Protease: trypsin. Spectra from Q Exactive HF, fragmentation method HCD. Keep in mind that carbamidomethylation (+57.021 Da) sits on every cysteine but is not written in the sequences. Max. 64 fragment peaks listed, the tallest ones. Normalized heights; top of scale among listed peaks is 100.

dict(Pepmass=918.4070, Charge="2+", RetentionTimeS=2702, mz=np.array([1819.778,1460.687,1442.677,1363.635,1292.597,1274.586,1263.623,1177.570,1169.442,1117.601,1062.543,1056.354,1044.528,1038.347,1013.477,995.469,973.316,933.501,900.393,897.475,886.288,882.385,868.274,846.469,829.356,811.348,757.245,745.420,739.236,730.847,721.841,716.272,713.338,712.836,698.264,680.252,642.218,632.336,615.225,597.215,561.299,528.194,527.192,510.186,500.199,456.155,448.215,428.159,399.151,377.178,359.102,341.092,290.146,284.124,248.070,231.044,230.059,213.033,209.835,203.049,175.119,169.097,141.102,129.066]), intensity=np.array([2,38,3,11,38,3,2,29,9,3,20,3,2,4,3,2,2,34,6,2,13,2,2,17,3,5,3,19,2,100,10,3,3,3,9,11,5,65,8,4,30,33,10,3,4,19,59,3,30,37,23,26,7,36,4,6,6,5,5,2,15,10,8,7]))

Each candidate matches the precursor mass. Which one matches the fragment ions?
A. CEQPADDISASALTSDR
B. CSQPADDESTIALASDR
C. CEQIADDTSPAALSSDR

B = CSQPADDESTIALASDR.

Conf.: secure, 99%
Ion assignments:
y14²⁺: 730.847
y6: 632.336
y4: 448.215
y14: 1460.687
y12: 1292.597
y3: 377.178
internal PAD: 284.124
y9: 933.501
internal PADDE: 528.194
y5: 561.299
internal PADD: 399.151
y11: 1177.570
b3-NH3: 359.102
y10: 1062.543
b4-NH3: 456.155
y7: 745.420
y8: 846.469
y1: 175.119
b8-NH3: 886.288
y13: 1363.635
y14-H2O²⁺: 721.841
b5-NH3: 527.192
internal PA: 169.097
internal PADDES: 615.225
internal PA-CO: 141.102
y2: 290.146
b2-H2O: 230.059
b6-NH3: 642.218
b2: 248.070
b7-NH3: 757.245
y14-H2O: 1442.677
y12-H2O: 1274.586
y10-H2O: 1044.528
b9-NH3: 973.316